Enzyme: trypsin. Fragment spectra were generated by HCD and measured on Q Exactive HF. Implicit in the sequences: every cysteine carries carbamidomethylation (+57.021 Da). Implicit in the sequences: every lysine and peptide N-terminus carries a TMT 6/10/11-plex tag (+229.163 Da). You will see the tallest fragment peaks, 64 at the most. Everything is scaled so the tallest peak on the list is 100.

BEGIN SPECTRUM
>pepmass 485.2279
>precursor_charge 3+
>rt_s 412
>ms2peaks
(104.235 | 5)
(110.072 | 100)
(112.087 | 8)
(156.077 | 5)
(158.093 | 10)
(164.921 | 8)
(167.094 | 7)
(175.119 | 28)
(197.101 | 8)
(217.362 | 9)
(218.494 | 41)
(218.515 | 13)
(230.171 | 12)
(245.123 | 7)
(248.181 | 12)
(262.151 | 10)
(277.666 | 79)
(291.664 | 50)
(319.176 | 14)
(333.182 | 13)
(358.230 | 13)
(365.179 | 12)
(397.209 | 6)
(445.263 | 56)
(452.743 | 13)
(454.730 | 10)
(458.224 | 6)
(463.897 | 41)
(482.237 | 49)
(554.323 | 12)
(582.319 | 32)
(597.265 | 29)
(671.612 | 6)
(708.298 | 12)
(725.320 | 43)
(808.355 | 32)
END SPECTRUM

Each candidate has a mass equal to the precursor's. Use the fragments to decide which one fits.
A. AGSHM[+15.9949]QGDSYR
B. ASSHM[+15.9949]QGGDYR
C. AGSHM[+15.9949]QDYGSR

Which one? C, AGSHM[+15.9949]QDYGSR.

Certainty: almost certain
What each peak is:
110.072: H immonium
112.087: R-NH3 immonium
158.093: y1-NH3+
175.119: y1+
230.171: cleaved tag
245.123: y2-NH3+
262.151: y2+
291.664: b4++
319.176: y3+
358.230: b2+
365.179: b5++
445.263: b3+
463.897: precursor-CH4SO+++
482.237: y4+
554.323: a4+
582.319: b4+
597.265: y5+
708.298: y6-NH3+
725.320: y6+
808.355: y7-CH4SO+